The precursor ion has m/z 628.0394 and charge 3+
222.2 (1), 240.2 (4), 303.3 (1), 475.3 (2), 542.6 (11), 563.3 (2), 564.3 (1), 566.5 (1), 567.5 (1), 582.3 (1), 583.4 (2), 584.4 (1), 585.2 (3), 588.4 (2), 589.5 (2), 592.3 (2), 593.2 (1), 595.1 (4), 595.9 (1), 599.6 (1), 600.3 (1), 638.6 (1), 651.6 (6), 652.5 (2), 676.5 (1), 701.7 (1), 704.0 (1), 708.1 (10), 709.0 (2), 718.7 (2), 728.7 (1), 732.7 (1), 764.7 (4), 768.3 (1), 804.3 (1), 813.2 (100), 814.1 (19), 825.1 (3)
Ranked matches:
  EKPIIISSIAELLGDRK, probability 99%
PTMs: none
Molecular formula: C84H148N22O26
Monoisotopic mass: 1881.0935 Da
Error: +1.5 ppm
Bond coverage: 7 of 16
Source protein: Apolipophorins (apolpp, Q9V496)
Taxon: Drosophila melanogaster
Neutral mass: 1881.096 Da
Residues whose order the peaks leave open: P3-I4, S7-L12, G14-K17
Peak annotations: b2-H2O at 240.2; y4 at 475.3; y15³⁺ or y10-H2O²⁺ at 542.6; b5-H2O at 563.3; y16³⁺ at 585.2; y5 at 588.4; y11²⁺ at 595.1; y12²⁺ at 651.6; y13²⁺ at 708.1; y15²⁺ at 813.2

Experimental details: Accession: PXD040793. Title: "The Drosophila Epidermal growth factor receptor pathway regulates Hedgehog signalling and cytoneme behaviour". The biological source of the sample is Drosophila melanogaster. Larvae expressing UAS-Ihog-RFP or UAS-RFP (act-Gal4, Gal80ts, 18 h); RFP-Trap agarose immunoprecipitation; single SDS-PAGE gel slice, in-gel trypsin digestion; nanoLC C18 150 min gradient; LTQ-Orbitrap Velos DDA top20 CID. Recorded for this sample: material: whole larvae; genotype: act-Gal4, Gal80ts > UAS-Ihog-RFP; treatment: RFP-Trap pull-down of Ihog-RFP; time: 18 h transgene expression; extract: RFP-Trap immunoprecipitate. For digestion, trypsin was used. Acquisition: CID on LTQ Orbitrap Velos. Low-resolution MS/MS; allow 0.5 m/z on fragment masses.